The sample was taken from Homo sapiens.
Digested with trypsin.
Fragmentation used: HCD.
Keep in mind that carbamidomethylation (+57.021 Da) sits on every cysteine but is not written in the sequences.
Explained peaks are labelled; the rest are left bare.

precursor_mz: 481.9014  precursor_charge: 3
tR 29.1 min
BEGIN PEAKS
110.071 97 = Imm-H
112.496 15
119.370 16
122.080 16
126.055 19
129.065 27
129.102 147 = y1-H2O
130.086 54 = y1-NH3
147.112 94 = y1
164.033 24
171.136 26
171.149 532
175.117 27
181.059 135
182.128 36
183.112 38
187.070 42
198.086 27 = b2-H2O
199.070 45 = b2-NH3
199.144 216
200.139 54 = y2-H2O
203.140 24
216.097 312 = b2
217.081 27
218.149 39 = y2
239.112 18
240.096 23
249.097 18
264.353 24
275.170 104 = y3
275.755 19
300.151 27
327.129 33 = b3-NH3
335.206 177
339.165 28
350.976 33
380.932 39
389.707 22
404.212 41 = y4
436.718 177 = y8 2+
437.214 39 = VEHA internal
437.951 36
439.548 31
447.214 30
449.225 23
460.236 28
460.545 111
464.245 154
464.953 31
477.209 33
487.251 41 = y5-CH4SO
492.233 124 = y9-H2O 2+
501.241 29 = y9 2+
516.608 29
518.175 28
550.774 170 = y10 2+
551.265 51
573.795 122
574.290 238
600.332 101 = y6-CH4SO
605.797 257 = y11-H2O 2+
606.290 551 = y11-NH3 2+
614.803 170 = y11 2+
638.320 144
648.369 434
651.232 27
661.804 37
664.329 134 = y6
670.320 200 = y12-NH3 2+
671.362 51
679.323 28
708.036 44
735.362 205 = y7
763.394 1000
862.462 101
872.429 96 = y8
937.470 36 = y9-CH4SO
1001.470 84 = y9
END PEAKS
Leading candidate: SQQVEHALM[+15.9949]EGAK, probability 99%
Calculated monoisotopic mass: 1442.6824 Da
Mass error: -0.0 ppm
Protein: Phospholipase A and acyltransferase 5 (PLAAT5, Q96KN8)
Taxon: Homo sapiens
Observed mass: 1442.682 Da
Stretches of unproven order: S1-Q2, L8-M9